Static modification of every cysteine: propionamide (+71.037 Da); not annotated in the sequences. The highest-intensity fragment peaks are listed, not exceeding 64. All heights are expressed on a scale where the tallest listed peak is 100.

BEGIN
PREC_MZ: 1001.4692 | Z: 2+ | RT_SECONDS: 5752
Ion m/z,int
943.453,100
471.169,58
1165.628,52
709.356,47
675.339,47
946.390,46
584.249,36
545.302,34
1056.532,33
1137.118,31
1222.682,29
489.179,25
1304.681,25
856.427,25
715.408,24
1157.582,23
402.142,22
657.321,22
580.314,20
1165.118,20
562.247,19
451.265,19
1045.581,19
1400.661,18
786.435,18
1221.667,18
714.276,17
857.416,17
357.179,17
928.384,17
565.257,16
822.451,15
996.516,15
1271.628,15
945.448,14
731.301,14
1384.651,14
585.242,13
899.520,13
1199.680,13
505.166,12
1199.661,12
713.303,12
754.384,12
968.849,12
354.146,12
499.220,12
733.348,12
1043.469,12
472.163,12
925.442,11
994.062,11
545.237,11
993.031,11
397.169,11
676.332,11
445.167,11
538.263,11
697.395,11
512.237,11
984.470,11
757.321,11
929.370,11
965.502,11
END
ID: [+42.0106]-MNNSLENTISFEEYIR 99%
Modified residues: acetylation on the N-terminus
Mass error: +4.4 ppm
Bond coverage: 11 of 15
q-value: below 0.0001
Order taken from the database: M1-N3, Y14-R16
Labelled peaks: y3 at 451.265, y4 at 580.314, y5 at 709.356, y6 at 856.427, y7 at 943.453, y8 at 1056.532, y9 at 1157.582, y10 at 1271.628, y11 at 1400.661, b3 at 402.142, b4 at 489.179, b6 at 731.301, b8 at 946.390, y7-H2O at 925.442, b4-H2O at 471.169, b5-H2O at 584.249, b5-NH3 at 585.242, b6-H2O at 713.303, b6-NH3 at 714.276, b8-H2O at 928.384, b8-NH3 at 929.370, internal LEN at 357.179

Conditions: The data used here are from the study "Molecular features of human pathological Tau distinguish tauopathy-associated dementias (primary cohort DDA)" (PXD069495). The sample analysed here came from Homo sapiens. Recorded for this sample: material: cerebral cortex; clinical group: chronic traumatic encephalopathy; extract: sarkosyl-insoluble fraction. Proteolysis was carried out with trypsin. The mass spectrometer used for acquisition was timsTOF Pro.